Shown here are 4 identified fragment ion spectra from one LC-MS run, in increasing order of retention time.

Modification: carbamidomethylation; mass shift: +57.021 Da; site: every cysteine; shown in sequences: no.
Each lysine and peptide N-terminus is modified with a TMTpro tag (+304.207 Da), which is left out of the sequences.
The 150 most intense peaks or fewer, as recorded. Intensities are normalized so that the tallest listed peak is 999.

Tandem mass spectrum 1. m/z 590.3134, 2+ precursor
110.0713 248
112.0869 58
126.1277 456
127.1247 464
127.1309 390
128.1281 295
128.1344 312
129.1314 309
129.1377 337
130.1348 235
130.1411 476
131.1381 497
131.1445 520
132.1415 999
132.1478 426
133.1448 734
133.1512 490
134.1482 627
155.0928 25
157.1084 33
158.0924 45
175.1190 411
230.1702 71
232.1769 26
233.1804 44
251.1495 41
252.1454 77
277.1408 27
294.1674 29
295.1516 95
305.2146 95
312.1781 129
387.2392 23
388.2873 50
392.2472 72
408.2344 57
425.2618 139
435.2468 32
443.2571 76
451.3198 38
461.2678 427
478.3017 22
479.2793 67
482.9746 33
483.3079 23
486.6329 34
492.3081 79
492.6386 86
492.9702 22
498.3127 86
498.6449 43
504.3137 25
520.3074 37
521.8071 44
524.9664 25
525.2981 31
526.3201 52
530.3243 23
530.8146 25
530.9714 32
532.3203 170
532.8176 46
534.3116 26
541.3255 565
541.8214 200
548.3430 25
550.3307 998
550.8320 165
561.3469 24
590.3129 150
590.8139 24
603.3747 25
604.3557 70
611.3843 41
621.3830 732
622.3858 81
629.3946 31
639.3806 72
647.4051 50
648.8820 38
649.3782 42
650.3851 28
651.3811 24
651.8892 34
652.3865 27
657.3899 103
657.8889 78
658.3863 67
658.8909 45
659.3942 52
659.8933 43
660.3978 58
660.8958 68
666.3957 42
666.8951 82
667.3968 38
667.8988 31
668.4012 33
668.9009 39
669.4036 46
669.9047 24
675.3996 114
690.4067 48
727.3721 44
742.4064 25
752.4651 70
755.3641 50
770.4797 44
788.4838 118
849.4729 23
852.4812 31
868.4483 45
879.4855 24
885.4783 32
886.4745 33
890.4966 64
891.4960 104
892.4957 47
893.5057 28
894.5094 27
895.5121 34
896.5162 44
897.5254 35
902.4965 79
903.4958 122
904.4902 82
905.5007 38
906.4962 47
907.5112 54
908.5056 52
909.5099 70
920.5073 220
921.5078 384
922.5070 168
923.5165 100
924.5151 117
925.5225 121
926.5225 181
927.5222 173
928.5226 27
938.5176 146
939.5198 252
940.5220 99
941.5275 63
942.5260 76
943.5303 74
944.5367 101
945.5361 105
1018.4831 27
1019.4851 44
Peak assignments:
y1 +R	175.1190
y2 +H	312.1781
y3 +L	425.2618
y5 +PV	621.3830
b1 +S	392.2472
b4 +S[Phospho]PV	755.3641
b5 +L	868.4483
y1-H2O	157.1084
y1-NH3	158.0924
y2-H2O	294.1674
y2-NH3	295.1516
y3-NH3	408.2344
y5-NH3	604.3557
y6-H3PO4	690.4067
b2-H3PO4	461.2678
b4-H3PO4	657.3899
b5-H3PO4	770.4797
a4	727.3721
precursor-H3PO4(2+)	541.3255
precursor(2+)	590.3129
imm(H)	110.0713
imm(R-NH3)	112.0869
tag ion	305.2146
reporter ion	126.1277
reporter ion	127.1247
reporter ion	127.1309
reporter ion	128.1281
reporter ion	128.1344
reporter ion	129.1314
reporter ion	129.1377
reporter ion	130.1348
reporter ion	130.1411
reporter ion	131.1381
reporter ion	131.1445
reporter ion	132.1415
reporter ion	132.1478
reporter ion	133.1448
reporter ion	133.1512
reporter ion	134.1482
precursor(2+) M+1	590.8139
y5 M+1	622.3858
First choice: SS[Phospho]PVLHR 0.99

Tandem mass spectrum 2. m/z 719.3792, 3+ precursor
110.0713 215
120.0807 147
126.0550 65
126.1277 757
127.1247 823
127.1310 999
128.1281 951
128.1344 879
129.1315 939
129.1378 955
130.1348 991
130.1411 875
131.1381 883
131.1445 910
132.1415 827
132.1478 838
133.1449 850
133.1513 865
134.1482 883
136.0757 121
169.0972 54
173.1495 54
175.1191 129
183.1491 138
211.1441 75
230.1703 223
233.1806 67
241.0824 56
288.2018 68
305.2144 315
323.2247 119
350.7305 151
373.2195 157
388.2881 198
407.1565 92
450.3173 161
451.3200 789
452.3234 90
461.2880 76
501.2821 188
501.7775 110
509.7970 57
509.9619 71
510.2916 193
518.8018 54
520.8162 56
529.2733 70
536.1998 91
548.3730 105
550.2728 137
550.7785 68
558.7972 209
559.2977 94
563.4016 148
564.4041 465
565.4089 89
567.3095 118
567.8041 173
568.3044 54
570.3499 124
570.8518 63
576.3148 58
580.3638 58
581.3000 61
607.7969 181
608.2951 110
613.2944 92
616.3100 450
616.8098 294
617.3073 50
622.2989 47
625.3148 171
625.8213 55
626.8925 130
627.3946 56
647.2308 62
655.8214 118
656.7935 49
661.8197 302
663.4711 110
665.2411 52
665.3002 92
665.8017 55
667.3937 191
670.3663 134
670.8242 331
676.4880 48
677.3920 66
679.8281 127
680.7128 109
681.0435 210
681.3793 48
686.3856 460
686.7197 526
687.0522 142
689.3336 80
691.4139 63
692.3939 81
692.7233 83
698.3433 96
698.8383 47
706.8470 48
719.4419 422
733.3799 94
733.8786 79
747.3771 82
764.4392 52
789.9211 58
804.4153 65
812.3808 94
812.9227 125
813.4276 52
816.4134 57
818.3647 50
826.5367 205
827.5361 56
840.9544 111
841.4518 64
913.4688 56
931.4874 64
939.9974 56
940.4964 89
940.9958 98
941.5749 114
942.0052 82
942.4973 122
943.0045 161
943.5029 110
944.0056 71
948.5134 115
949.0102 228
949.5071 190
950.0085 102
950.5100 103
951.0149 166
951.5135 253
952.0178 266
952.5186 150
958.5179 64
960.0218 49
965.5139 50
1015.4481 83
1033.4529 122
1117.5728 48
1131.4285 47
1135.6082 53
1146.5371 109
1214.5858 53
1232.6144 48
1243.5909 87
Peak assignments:
y1 +K	451.3200
y2 +L	564.4041
y3 +V	663.4711
y4 +Y	826.5367
b5(2+)	550.2728
b7(2+) +DD	665.3002
b3-H3PO4(2+)	350.7305
b5-H3PO4(2+)	501.2821
b6-H3PO4(2+)	558.7972
b7-H3PO4(2+)	616.3100
b9-H3PO4(2+)	747.3771
precursor-H3PO4(3+)	686.3856
imm(Y)	136.0757
tag ion	305.2144
reporter ion	126.1277
reporter ion	127.1247
reporter ion	127.1310
reporter ion	128.1281
reporter ion	128.1344
reporter ion	129.1315
reporter ion	129.1378
reporter ion	130.1348
reporter ion	130.1411
reporter ion	131.1381
reporter ion	131.1445
reporter ion	132.1415
reporter ion	132.1478
reporter ion	133.1449
reporter ion	133.1513
reporter ion	134.1482
y1 M+1	452.3234
b5(2+) M+1	550.7785
b6-H3PO4(2+) M+1	559.2977
y2 M+1	565.4089
b7-H3PO4(2+) M+1	616.8098
b7-H3PO4(2+) M+2	617.3073
b7(2+) M+1	665.8017
precursor-H3PO4(3+) M+1	686.7197
precursor-H3PO4(3+) M+2	687.0522
y4 M+1	827.5361
First choice: RRT[Phospho]WDDDYVLK selected as M+1 0.98

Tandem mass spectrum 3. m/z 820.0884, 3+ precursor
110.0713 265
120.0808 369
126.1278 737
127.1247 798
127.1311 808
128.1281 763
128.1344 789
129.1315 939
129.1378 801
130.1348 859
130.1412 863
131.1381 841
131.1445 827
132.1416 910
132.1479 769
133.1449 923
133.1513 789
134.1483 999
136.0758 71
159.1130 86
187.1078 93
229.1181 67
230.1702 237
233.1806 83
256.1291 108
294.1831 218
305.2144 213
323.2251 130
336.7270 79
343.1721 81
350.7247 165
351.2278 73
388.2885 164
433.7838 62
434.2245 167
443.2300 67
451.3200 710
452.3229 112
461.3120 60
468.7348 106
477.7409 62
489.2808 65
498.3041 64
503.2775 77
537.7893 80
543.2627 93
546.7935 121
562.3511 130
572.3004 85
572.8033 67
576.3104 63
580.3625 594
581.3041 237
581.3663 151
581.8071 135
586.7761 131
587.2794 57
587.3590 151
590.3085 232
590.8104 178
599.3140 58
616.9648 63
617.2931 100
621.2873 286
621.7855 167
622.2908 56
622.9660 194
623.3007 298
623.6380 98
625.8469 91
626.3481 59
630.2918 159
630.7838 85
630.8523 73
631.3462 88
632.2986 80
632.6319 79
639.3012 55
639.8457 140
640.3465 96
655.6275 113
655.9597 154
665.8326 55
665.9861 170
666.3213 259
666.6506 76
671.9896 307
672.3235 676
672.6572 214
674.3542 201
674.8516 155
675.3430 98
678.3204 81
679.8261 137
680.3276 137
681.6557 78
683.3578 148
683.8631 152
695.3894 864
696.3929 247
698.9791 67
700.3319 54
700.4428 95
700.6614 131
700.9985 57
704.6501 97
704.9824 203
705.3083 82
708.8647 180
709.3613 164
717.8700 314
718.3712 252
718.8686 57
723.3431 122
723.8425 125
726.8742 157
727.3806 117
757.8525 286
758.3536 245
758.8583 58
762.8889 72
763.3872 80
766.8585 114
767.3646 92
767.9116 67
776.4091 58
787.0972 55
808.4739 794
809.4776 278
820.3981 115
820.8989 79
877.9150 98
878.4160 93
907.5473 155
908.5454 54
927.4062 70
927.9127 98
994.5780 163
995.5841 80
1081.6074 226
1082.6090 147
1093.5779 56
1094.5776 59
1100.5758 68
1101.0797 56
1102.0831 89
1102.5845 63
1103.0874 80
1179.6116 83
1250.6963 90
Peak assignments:
y1 +K	451.3200
y2 +E	580.3625
y3 +D	695.3894
y4 +L	808.4739
y5 +V	907.5473
y6 +S	994.5780
y7 +S	1081.6074
y16(3+)	666.3213
b1 +R	461.3120
b3(2+) +GS[Phospho]	343.1721
b5(2+) +IS	443.2300
b9(2+)	639.3012
y2-H2O	562.3511
y6-NH3(2+)	489.2808
y9-NH3(2+)	625.8469
b3-H3PO4	587.3590
b3-H3PO4(2+)	294.1831
b4-H3PO4	700.4428
b4-H3PO4(2+)	350.7247
b5-H2O(2+)	434.2245
b6-H2O(2+)	477.7409
b7-H3PO4(2+)	503.2775
b7-H2O(2+)	543.2627
b8-H3PO4(2+)	546.7935
b8-H2O(2+)	586.7761
b9-H3PO4	1179.6116
b9-H3PO4(2+)	590.3085
b9-H2O(2+)	630.2918
b9-NH3(2+)	630.7838
b10-H3PO4(2+)	639.8457
b10-H2O(2+)	679.8261
b11-H3PO4(2+)	683.3578
b11-H2O(2+)	723.3431
b11-NH3(2+)	723.8425
b12-H3PO4(2+)	726.8742
b12-H2O(2+)	766.8585
b13-H3PO4(2+)	776.4091
precursor-H3PO4(3+)	787.0972
internal SV-CO	159.1130
internal SV	187.1078
internal LD	229.1181
tag ion	305.2144
reporter ion	126.1278
reporter ion	127.1247
reporter ion	127.1311
reporter ion	128.1281
reporter ion	128.1344
reporter ion	129.1315
reporter ion	129.1378
reporter ion	130.1348
reporter ion	130.1412
reporter ion	131.1381
reporter ion	131.1445
reporter ion	132.1416
reporter ion	132.1479
reporter ion	133.1449
reporter ion	133.1513
reporter ion	134.1483
b4-H3PO4(2+) M+1	351.2278
y1 M+1	452.3229
y2 M+1	581.3663
b8-H2O(2+) M+1	587.2794
b9-H3PO4(2+) M+1	590.8104
y9-NH3(2+) M+1	626.3481
b10-H3PO4(2+) M+1	640.3465
y16(3+) M+1	666.6506
b10-H2O(2+) M+1	680.3276
b11-H3PO4(2+) M+1	683.8631
y3 M+1	696.3929
b12-H3PO4(2+) M+1	727.3806
b12-H2O(2+) M+1	767.3646
y4 M+1	809.4776
y5 M+1	908.5454
y6 M+1	995.5841
y7 M+1	1082.6090
First choice: RGS[Phospho]ISSMSSVSSVLDEK selected as M+1 0.99

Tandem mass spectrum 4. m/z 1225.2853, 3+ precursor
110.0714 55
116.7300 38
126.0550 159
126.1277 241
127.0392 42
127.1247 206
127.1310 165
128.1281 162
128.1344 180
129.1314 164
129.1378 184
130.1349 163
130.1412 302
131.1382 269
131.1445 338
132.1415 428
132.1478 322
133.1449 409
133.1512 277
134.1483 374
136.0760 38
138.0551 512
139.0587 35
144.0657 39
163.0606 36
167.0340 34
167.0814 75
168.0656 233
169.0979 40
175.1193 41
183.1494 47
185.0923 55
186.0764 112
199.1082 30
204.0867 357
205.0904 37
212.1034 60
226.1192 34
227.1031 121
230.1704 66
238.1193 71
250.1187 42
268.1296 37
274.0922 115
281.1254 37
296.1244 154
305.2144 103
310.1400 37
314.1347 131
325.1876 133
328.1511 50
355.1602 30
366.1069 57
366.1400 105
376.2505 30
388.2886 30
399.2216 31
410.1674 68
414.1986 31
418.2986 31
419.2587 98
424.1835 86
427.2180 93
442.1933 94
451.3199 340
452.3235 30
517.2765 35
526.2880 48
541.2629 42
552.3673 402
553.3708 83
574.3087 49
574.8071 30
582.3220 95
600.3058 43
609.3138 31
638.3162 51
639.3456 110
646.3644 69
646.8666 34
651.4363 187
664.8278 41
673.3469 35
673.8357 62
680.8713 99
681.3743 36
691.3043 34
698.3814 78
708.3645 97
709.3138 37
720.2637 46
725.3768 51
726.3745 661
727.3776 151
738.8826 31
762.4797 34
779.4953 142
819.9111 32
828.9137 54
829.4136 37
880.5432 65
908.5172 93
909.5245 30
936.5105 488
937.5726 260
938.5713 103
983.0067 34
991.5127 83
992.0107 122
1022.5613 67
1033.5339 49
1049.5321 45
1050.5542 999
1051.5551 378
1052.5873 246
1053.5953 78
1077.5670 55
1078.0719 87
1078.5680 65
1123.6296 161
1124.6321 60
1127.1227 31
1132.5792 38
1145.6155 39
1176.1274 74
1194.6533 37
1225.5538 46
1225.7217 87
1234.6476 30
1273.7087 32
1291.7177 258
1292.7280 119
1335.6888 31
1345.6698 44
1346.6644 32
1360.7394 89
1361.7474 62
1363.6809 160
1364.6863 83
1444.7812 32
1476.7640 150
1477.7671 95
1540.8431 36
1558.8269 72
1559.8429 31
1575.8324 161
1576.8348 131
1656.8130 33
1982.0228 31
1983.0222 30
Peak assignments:
y1 +K	451.3199
y2 +T	552.3673
y3 +V	651.4363
y4 +Q	779.4953
y5 +T	880.5432
y6 +G	937.5726
y7 +D	1052.5873
y8 +A	1123.6296
y10 +PA	1291.7177
y10(2+)	646.3644
y13 +PTS[Phospho]	1656.8130
y13(2+)	828.9137
b1 +N	419.2587
b2 +Y	582.3220
b3 +G	639.3456
b4 +S	726.3745
b6 +PI	936.5105
b7 +N	1050.5542
b9 +PS	1234.6476
b10 +E	1363.6809
b11 +I	1476.7640
b12 +V	1575.8324
y10-H2O	1273.7087
y11-H3PO4	1360.7394
y11-H3PO4(2+)	680.8713
y13-H2O(2+)	819.9111
b4-H2O	708.3645
b7-NH3	1033.5339
b10-H2O	1345.6698
a4	698.3814
a6	908.5172
a7	1022.5613
a10	1335.6888
internal SP-H2O	167.0814
internal PA	169.0979
internal SP	185.0923
internal PT	199.1082
internal NP	212.1034
internal PE	227.1031
internal PSE-H2O	296.1244
internal PET-H2O	310.1400
internal PSE	314.1347
internal PIN	325.1876
internal PET	328.1511
internal PAAD	355.1602
internal PTS[Phospho]	366.1069
internal TNPT	414.1986
internal PSEI	427.2180
internal PETN	442.1933
internal PSEIV	526.2880
internal PINPSE	638.3162
imm(Y)	136.0760
tag ion	305.2144
reporter ion	126.1277
reporter ion	127.1247
reporter ion	127.1310
reporter ion	128.1281
reporter ion	128.1344
reporter ion	129.1314
reporter ion	129.1378
reporter ion	130.1349
reporter ion	130.1412
reporter ion	131.1382
reporter ion	131.1445
reporter ion	132.1415
reporter ion	132.1478
reporter ion	133.1449
reporter ion	133.1512
reporter ion	134.1483
y1 M+1	452.3235
y2 M+1	553.3708
y10(2+) M+1	646.8666
y11-H3PO4(2+) M+1	681.3743
b4 M+1	727.3776
y13(2+) M+1	829.4136
a6 M+1	909.5245
y6 M+1	938.5713
b7 M+1	1051.5551
y7 M+1	1053.5953
y8 M+1	1124.6321
y10 M+1	1292.7280
b10-H2O M+1	1346.6644
y11-H3PO4 M+1	1361.7474
b10 M+1	1364.6863
b11 M+1	1477.7671
b12 M+1	1576.8348
First choice: NYGSPINPSEIVPETNPTS[Phospho]PAADGTQVTK selected as M+1 0.98

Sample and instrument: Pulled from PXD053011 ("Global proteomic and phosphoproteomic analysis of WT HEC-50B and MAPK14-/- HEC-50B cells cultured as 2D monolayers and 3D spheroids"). Sampled organism(s): Homo sapiens. Experimental condition: strain: HEC-50B; material: cells; time: 12 days culture; extract: phosphopeptides (Fe-NTA enrichment); mixed conditions: wild type and MAPK14 knockout, 2D monolayer and 3D spheroid; fraction: 2. Proteins were subjected to digestion with trypsin. Measured on Orbitrap Exploris 480 (HCD).